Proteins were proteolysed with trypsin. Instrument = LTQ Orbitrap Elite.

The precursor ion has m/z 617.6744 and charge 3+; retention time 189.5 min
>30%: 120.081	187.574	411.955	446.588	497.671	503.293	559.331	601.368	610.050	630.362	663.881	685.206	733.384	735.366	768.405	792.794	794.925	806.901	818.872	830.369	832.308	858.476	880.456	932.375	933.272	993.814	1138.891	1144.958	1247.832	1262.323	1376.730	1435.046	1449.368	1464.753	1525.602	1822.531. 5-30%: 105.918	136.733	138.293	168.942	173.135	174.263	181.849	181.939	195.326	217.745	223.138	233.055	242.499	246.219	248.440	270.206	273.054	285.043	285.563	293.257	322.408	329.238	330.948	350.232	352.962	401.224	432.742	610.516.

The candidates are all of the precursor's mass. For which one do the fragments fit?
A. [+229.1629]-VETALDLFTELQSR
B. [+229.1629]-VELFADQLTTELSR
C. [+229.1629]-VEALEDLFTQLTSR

Candidate A. Matched b and y ions per candidate: 7 for A, 1 for B and 1 for C.

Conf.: 99%
Fragment ions:
120.081: immonium F
329.238: b1
503.293: y4
559.331: b3
630.362: b4
733.384: y6
858.476: b6
880.456: y7